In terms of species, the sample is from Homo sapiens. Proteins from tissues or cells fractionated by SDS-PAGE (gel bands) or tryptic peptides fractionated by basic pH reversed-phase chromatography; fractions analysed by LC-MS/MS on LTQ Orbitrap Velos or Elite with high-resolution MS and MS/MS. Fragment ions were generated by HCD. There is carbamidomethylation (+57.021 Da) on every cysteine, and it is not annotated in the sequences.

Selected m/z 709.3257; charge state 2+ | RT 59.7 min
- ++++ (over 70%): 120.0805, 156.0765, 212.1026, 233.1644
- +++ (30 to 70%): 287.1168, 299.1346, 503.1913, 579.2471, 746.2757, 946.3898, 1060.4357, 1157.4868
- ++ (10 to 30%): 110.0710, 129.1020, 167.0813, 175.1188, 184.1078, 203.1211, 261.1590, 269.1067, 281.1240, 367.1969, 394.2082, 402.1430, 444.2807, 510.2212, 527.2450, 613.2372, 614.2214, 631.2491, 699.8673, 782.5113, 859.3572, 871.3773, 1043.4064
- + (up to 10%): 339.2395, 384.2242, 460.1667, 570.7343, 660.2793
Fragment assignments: 156.0765 = y(1) +H, 287.1168 = y(2) +M, 402.1430 = y(3) +D, 503.1913 = y(4) +T, 631.2491 = y(5) +Q, 746.2757 = y(6) +D, 859.3572 = y(7) +L, 946.3898 = y(8) +S, 1060.4357 = y(9) +N, 1157.4868 = y(10) +P, 579.2471 = y(10)++, 261.1590 = b(2) +LF, 269.1067 = y(2)-H2O, 613.2372 = y(5)-H2O, 614.2214 = y(5)-NH3, 1043.4064 = y(9)-NH3, 570.7343 = y(10)-NH3++, 233.1644 = a(2), 184.1078 = internal-PN-CO, 212.1026 = internal-PN, 281.1240 = internal-PNS-H2O, 299.1346 = internal-PNS, 460.1667 = internal-DQTD, 527.2450 = internal-PNSLD, 110.0710 = H immonium, 120.0805 = F immonium
Likeliest peptide: LFPNSLDQTDMH, 99%
Mods: none; Molecular formula: C61H92N16O21S; Mass error: +1.7 ppm; Cleavages seen: 10 of 11; Stretches of unproven order: L1-F2